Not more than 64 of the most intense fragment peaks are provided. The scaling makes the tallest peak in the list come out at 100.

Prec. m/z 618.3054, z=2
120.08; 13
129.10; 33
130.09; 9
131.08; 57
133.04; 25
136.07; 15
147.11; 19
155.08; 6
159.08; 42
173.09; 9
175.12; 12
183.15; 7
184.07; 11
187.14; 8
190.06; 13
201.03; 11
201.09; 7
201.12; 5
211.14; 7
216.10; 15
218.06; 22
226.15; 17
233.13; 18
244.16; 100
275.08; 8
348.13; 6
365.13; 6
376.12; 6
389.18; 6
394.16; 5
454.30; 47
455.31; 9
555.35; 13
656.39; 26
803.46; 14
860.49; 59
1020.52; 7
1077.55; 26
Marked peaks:
ion	m/z
y1	147.11
y2	244.16
y4	454.30
y5	555.35
y6	656.39
y7	803.46
y8	860.49
y9	1020.52
y10	1077.55
b2	159.08
b3	216.10
y1-H2O	129.10
y1-NH3	130.09
y2-H2O	226.15
a2	131.08
int PL-CO	183.15
int GC(cam)-CO	190.06
int PL	211.14
int GC(cam)	218.06
int GC(cam)G	275.08
F immonium	120.08
C(cam) immonium	133.04
Proposed sequence: SAGC(cam)GFTTPLPK (confident, 99%)
Modified residues: carbamidomethylation on C4
Monoisotopic mass: 1234.6016 Da
Mass error: -4.3 ppm
Bonds covered: 9 of 11
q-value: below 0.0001
Protein match: Ectonucleotide pyrophosphatase/phosphodiesterase family member 3 (Enpp3, P97675)
Protein's organism: Rattus norvegicus
Neutral mass: 1234.596 Da

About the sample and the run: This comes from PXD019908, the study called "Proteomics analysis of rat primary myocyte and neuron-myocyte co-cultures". The sample under study is from Rattus norvegicus. Enzyme used for proteolysis: trypsin. Mass spectrometer: Q Exactive.